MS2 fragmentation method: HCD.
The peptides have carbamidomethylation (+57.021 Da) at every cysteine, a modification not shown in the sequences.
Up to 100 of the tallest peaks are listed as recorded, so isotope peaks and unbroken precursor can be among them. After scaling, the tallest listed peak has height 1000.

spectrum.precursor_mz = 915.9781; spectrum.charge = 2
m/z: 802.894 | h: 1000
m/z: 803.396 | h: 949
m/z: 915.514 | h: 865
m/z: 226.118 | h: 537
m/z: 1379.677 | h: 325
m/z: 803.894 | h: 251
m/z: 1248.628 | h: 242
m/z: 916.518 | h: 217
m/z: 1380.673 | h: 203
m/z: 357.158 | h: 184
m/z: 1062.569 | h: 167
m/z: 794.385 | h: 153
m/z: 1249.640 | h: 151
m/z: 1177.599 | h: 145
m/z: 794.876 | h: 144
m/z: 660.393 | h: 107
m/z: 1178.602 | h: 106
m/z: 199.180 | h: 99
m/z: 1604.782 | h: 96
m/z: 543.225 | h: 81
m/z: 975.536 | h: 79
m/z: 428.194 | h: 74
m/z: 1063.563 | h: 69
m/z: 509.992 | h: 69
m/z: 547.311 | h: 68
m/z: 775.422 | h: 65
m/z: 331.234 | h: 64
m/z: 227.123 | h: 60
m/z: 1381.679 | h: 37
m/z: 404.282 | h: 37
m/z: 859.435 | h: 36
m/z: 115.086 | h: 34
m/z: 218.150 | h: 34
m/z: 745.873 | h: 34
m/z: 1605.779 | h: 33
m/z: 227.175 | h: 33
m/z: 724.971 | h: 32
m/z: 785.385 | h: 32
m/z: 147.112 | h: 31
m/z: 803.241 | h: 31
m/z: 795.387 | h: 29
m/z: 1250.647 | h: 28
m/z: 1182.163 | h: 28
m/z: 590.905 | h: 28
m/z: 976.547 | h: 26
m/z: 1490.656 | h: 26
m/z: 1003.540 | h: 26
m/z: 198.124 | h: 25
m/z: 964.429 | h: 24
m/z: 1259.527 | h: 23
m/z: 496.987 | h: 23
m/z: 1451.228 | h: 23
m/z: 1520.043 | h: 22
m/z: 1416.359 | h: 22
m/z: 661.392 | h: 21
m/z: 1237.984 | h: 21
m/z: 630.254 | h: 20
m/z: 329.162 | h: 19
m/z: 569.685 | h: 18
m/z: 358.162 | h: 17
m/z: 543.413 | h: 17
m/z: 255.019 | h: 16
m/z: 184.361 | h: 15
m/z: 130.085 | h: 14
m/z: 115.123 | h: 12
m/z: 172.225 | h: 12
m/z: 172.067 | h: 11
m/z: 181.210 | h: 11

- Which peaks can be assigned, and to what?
  y1 +K 147.112
y2 +A 218.150
y3 +L 331.234
y5 +SE 547.311
y6 +L 660.393
y7 +D 775.422
y9 +SL 975.536
y10 +S 1062.569
y11 +D 1177.599
y12 +A 1248.628
y13 +M 1379.677
y15 +PQ 1604.782
y15 2+ 802.894
y16 2+ +I 859.435
b2 +II 227.175
y1-NH3 130.085
y15-NH3 2+ 794.385
a2 199.180
internal-PQ-CO 198.124
internal-PQ 226.118
internal-PQM 357.158
internal-PQMA 428.194
internal-PQMAD 543.225
internal-PQMADS 630.254
internal-PQ iso1 227.123
internal-PQM iso1 358.162
y6 iso1 661.392
y15 2+ iso1 803.396
y15 2+ iso2 803.894
y9 iso1 976.547
y11 iso1 1178.602
y12 iso1 1249.640
y12 iso2 1250.647
y13 iso1 1380.673
y13 iso2 1381.679
y15 iso1 1605.779

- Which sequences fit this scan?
  1) IIPQMADSSLDLSELAK (secure)